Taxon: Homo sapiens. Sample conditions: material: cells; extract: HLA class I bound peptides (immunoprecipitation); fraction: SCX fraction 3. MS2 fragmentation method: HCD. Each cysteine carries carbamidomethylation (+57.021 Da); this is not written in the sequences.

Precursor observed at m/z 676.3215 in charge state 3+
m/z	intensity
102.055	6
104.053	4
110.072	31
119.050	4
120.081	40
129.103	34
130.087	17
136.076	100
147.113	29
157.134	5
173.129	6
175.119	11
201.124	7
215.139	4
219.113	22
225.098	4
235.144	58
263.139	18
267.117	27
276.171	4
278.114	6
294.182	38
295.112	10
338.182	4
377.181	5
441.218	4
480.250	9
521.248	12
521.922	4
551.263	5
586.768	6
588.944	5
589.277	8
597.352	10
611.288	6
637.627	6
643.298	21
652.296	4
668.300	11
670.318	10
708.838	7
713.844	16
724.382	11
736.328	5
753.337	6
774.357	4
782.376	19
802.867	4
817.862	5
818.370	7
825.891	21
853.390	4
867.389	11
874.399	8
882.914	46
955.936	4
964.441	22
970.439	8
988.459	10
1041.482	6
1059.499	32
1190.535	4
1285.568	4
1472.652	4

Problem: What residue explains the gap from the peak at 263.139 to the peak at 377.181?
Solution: The observed gap, 114.042, agrees with the residue mass of asparagine (N), 114.043.

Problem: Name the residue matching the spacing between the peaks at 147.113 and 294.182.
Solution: Spacing 147.069 -> phenylalanine (F), residue mass 147.068.

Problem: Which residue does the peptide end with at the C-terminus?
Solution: That is lysine (K).

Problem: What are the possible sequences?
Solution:
* VYNSHSLRADCLMGEFK 99%

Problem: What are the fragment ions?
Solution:
  102.055 imm E
  104.053 imm M
  110.072 imm H
  120.081 imm F
  129.103 y1-H2O+
  130.087 y1-NH3+
  136.076 imm Y
  147.113 y1+
  173.129 SL-CO internal
  201.124 SL internal
  225.098 SH internal
  235.144 a2+
  263.139 b2+
  276.171 y2-H2O+
  278.114 YN internal
  294.182 y2+
  338.182 HSL internal
  377.181 b3+
  480.250 y4+
  588.944 y15+++
  589.277 y15+++ isotope
  611.288 y5+
  643.298 b11-H2O++
  652.296 b11++
  708.838 b12++
  713.844 y12++
  774.357 b13++
  782.376 y13++
  802.867 b14++
  825.891 y14++
  867.389 b15++
  874.399 y15-NH3++
  882.914 y15++
  955.936 y16-NH3++
  964.441 y16++
  1285.568 b11-H2O+